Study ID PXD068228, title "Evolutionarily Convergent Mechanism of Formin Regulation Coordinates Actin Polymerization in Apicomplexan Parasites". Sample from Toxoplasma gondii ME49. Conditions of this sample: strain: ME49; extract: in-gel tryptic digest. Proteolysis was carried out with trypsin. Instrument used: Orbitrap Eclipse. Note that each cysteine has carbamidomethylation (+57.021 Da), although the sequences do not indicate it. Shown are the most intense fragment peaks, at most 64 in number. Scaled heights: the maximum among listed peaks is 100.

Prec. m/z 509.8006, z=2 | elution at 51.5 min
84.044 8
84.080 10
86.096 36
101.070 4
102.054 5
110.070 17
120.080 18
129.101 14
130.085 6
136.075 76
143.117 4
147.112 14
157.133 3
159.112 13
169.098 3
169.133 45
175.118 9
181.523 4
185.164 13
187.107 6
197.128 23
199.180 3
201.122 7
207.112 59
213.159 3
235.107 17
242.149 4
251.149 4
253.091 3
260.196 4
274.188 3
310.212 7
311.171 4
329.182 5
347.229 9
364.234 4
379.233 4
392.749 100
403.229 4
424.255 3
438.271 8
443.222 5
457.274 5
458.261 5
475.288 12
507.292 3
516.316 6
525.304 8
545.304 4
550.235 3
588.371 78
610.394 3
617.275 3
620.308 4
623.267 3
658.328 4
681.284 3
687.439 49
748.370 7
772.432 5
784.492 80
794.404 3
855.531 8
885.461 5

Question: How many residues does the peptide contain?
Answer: Residues: 9.

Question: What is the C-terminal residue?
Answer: The residue is lysine (K).

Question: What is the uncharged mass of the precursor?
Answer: Neutral mass = 2 × (m/z − 1.00728) = 1017.587 Da.

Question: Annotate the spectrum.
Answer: 147.112 -> y1+, 260.196 -> y2+, 347.229 -> y3+, 475.288 -> y4+, 588.371 -> y5+, 687.439 -> y6+, 784.492 -> y7+, 392.749 -> y7++, 855.531 -> y8+, 235.107 -> b2+, 129.101 -> y1-H2O+, 130.085 -> y1-NH3+, 457.274 -> y4-H2O+, 458.261 -> y4-NH3+, 207.112 -> a2+, 169.098 -> int. AP, 169.133 -> int. PV-CO, 185.164 -> int. VL-CO, 197.128 -> int. PV, 201.122 -> int. SL, 213.159 -> int. VL, 242.149 -> int. LQ, 310.212 -> int. PVL, 311.171 -> int. LQS-H2O, 329.182 -> int. LQS, 438.271 -> int. PVLQ, 525.304 -> int. PVLQS, 84.044 -> immonium Q-NH3, 84.080 -> immonium K-NH3, 86.096 -> immonium L/I, 101.070 -> immonium Q, 136.075 -> immonium Y

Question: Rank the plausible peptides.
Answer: YAPVLQSLK (firm, 99%)

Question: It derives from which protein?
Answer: RFTS domain-containing protein (TGME49_228120, S8GFS8), residues 568 to 576.

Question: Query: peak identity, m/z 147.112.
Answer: m/z 147.112: y1+, the last residue (K), charge 1+.